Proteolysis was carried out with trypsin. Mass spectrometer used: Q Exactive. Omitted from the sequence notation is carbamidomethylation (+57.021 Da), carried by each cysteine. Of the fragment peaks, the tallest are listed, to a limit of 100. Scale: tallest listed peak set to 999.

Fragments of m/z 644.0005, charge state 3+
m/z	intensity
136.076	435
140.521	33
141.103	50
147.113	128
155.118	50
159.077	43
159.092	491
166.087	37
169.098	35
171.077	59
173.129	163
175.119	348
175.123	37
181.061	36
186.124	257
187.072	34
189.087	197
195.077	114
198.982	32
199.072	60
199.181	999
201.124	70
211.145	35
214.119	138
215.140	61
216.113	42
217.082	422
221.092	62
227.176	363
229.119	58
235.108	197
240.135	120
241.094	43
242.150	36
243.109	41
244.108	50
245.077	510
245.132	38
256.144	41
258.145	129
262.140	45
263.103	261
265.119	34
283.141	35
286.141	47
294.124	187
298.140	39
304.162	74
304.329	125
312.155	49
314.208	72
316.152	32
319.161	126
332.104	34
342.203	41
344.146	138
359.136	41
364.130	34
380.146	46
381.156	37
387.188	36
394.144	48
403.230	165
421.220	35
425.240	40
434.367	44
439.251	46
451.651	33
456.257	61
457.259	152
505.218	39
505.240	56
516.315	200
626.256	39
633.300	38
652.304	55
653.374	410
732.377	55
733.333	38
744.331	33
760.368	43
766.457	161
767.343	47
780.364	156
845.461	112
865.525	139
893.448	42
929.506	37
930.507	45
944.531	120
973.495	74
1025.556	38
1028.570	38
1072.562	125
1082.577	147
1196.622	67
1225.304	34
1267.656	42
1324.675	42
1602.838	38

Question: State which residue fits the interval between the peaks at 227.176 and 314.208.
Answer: Delta = 87.032; match: serine (S) (residue mass 87.032).

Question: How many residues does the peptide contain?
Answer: 17 amino acid residues.

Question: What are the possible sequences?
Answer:
#1 LLSEYGANGCVIHLVER (confidence 99%)

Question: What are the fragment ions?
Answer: 136.076 -> Imm-Y; 175.119 -> y1; 199.181 -> a2; 227.176 -> b2; 243.109 -> int. GAN; 304.162 -> y2; 314.208 -> b3; 332.104 -> int. NGC; 342.203 -> int. LVE; 380.146 -> int. SEY; 403.230 -> y3; 425.240 -> b4-H2O; 516.315 -> y4; 653.374 -> y5; 766.457 -> y6; 865.525 -> y7; 1025.556 -> y8; 1082.577 -> y9; 1196.622 -> y10; 1267.656 -> y11; 1324.675 -> y12

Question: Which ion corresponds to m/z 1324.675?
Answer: The peak at m/z 1324.675 is y12: the last 12 residues (GANGCVIHLVER), charge 1+.

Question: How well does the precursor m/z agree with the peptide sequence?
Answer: m/z calculated: 643.9999. Resulting error: +1.0 ppm.

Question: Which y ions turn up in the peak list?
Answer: y1, y2, y3, y4, y5, y6, y7, y8, y9, y10, y11 and y12.